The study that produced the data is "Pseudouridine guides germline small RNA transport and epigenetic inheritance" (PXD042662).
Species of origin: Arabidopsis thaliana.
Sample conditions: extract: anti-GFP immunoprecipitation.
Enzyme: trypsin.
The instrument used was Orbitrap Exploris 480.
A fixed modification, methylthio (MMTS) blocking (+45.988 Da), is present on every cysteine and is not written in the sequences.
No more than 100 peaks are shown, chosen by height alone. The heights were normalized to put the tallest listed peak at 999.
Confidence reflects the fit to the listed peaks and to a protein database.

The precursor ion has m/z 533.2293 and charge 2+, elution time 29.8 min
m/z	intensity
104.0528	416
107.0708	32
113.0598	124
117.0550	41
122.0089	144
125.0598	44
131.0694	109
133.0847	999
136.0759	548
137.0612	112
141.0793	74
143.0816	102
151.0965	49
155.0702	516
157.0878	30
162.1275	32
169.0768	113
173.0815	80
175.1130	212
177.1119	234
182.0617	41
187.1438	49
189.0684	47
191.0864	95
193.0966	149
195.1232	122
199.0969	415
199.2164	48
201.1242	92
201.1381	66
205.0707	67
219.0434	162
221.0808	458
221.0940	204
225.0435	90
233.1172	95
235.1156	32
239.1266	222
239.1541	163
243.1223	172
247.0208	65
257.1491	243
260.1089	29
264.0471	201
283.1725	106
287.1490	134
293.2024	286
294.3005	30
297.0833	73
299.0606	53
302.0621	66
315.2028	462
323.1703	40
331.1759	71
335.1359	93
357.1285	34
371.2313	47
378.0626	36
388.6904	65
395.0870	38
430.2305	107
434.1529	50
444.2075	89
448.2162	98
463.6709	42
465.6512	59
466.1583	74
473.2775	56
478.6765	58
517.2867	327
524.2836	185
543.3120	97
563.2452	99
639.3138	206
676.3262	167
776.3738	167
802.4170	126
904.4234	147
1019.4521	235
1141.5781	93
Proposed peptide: CNMQIDPAK, probability 98%
PTMs: only the fixed ones
Calculated mass: 1064.4453 Da
Precursor error: -1.2 ppm
Explained intensity: 16%
Backbone bonds with an ion: 5 of 8
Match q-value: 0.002
Residues whose order the peaks leave open: C1-N2, P7-K9
Fragment annotation: 104.0528 M immonium | 122.0089 a1 | 201.1242 y2-NH3 | 247.0208 b2-NH3 | 264.0471 b2 | 315.2028 y3 | 378.0626 b3-NH3 | 395.0870 b3 | 430.2305 y4 | 543.3120 y5 | 802.4170 y7